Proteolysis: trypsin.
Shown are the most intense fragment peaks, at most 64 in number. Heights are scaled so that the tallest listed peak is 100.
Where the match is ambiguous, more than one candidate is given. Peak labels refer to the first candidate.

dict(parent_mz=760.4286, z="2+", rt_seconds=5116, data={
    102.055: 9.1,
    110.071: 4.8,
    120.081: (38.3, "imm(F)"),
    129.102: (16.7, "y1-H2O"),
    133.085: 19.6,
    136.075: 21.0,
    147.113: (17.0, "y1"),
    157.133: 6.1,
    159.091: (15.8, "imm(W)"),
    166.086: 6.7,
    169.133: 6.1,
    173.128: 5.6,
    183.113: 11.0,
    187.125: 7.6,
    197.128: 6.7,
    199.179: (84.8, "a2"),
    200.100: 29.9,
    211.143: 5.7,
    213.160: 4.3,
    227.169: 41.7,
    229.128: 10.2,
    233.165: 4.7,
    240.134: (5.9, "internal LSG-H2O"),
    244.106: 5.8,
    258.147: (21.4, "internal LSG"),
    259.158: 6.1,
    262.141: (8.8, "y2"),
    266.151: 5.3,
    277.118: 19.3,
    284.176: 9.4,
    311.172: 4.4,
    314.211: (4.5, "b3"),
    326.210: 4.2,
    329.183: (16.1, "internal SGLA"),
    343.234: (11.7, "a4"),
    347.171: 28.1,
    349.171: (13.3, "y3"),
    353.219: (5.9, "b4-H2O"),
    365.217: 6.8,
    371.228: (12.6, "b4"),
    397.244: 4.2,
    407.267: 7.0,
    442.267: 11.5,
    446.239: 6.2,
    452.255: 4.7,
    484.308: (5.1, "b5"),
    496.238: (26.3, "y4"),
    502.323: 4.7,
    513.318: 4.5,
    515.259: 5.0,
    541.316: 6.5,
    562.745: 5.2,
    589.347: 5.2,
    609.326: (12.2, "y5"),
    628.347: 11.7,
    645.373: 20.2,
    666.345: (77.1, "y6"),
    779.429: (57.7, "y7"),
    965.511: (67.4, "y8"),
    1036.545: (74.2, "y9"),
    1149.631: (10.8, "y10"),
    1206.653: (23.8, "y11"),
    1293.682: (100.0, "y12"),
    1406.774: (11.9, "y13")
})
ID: ILSGLAWLGLFSDK - confident, 99%
Modifications: none
Calculated mass: 1518.8446 Da
Precursor error: -1.3 ppm
Cleavages seen: 13 of 13
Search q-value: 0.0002
Stretches of unproven order: none